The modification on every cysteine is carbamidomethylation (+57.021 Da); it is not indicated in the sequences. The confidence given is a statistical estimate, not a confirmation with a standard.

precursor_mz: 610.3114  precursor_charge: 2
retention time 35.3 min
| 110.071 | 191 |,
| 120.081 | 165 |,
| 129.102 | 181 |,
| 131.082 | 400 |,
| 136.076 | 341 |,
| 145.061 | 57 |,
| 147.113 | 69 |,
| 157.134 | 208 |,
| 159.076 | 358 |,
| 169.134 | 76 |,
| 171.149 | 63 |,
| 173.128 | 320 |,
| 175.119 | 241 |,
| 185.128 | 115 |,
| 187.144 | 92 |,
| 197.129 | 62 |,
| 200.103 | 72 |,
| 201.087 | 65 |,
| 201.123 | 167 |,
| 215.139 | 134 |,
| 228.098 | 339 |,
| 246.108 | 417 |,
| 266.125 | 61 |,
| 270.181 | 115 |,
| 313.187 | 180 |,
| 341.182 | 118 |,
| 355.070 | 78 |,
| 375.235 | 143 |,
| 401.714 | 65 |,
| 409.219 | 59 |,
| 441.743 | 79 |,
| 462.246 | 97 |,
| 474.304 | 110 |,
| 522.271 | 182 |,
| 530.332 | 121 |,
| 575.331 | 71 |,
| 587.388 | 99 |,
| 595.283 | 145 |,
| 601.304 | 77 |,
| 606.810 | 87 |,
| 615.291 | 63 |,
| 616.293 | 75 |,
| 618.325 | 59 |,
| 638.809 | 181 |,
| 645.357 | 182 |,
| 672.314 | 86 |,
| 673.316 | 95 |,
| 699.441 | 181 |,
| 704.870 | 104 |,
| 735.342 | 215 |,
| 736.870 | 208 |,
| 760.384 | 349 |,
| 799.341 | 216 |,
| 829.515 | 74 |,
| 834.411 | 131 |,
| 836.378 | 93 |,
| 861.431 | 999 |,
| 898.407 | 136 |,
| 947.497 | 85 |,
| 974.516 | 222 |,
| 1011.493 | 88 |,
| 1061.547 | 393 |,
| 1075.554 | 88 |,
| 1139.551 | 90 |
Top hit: SASLTDDELLR - 0.99
Mods: none | Molecular formula: C50H86N14O21 | Calculated mass: 1218.6092 Da | Share of listed intensity explained: 50% | Bond coverage: 7 of 10 | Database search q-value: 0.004 | Measured neutral mass: 1218.608 Da | Cleavage: one end was not made by the enzyme
Peaks accounted for:
175.119: y1
530.332: y4
645.357: y5
760.384: y6
861.431: y7
974.516: y8
1061.547: y9
159.076: b2
246.108: b3
522.271: y9-H2O 2+
228.098: b3-H2O
341.182: b4-H2O
131.082: a2
601.304: prec-H2O 2+
173.128: int SL-CO
187.144: int LT-CO
197.129: int LT-H2O
201.123: int SL
215.139: int LT

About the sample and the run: Proteins were subjected to digestion with trypsin. Recorded with HCD fragmentation (instrument: Orbitrap Exploris 480).